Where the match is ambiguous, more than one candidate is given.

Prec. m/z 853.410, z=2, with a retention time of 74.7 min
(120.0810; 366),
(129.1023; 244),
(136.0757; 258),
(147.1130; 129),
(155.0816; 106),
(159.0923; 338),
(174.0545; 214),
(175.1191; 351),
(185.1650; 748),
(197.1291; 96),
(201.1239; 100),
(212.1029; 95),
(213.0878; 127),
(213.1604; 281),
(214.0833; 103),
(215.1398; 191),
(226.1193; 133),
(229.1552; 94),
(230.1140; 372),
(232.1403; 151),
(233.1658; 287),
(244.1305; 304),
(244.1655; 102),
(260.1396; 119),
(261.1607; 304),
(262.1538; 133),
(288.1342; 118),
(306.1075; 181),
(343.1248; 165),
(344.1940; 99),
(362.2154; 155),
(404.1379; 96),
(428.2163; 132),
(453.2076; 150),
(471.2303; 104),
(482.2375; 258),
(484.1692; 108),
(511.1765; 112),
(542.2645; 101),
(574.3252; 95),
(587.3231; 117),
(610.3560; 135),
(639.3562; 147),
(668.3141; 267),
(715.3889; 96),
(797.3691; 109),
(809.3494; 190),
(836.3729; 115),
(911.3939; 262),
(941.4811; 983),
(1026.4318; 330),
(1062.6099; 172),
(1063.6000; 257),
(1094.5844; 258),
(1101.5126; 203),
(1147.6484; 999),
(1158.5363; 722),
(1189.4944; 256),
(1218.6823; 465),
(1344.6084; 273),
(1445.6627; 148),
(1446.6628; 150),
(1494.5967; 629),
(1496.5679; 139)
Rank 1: LFTWGC[Carbamidomethyl]PEQNQLGR - 0.99
Mods: carbamidomethylation on C6 | Formula: C75H112N22O22S | Monoisotopic mass: 1704.8042 Da | Intensity explained: 31% | From protein: RCC1-like domain-containing protein (SEUCBS140593_010583, A0ABP0D5F9) | Observed mass: 1704.805 Da | Stretches of unproven order: L1-F2, P7-E8, N10-L12
Annotated peaks: imm F at 120.08; imm W at 159.09; y1 at 175.12; y2 at 232.14; a2 at 233.17; b2 at 261.16; b3-H2O at 344.19; int WGC[Carbamidomethyl] at 404.14; y5 at 587.32; y6 at 715.39; y8 at 941.48; y9 at 1101.51; y10 at 1158.54; y11 at 1344.61; y12 at 1445.66; y12 13C at 1446.66

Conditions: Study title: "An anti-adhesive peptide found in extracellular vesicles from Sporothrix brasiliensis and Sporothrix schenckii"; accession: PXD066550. The material is from Sporothrix sp. The proteins had been digested by trypsin. Acquisition details: instrument Orbitrap Exploris 480, fragmentation HCD.